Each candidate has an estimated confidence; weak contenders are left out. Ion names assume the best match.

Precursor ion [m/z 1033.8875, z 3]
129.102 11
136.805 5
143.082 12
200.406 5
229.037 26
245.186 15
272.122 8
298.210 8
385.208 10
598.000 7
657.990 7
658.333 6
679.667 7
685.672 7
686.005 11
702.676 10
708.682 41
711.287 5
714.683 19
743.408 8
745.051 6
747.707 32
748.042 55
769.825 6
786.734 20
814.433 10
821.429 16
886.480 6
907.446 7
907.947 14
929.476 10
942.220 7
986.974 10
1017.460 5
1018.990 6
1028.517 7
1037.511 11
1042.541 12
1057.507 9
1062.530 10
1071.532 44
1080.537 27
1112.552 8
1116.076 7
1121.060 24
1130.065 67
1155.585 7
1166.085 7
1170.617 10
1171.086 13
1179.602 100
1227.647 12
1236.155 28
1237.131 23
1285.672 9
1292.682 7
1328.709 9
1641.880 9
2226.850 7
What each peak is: 143.082 -> int AA | 245.186 -> y2 | 272.122 -> int VGD | 298.210 -> int IIA | 385.208 -> int IAAE | 743.408 -> b6 | 821.429 -> b14^2 | 907.446 -> b16^2 | 907.947 -> b16^2 13C | 929.476 -> b8 | 1028.517 -> b19-17^2 | 1042.541 -> b9 | 1071.532 -> b20-18^2 | 1080.537 -> b20^2 | 1121.060 -> b21-18^2 | 1130.065 -> b21^2 | 1170.617 -> b10 | 1171.086 -> b22-17^2 | 1179.602 -> b22^2 | 1227.647 -> b23-17^2 | 1236.155 -> b23^2 | 1292.682 -> b24^2 | 1641.880 -> b14
Candidate sequences: {"KVLC(+57.02)ELADLQDKEVGDGTTSVVIIAAELL": "probable, 90%"}
Bonds covered: 12 of 28 | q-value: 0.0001 | Protein: T-complex protein 1 subunit alpha (TCP1, P17987) | Protein positions: 73-101 | Species: Homo sapiens | Measured neutral mass: 3098.641 Da | Order not fixed by the main ion series: K1-L6, A7-D8, D11-V14, G15-D16, G17-S20, A25-E27

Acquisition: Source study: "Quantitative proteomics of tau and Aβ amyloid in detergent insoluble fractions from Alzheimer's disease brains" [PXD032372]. Sampled organism(s): Homo sapiens. Sample conditions: material: frontal cortex; clinical group: Alzheimer's disease. Peptides were produced with Lys-N as the protease. Spectra were acquired by HCD fragmentation; the instrument was Orbitrap Eclipse.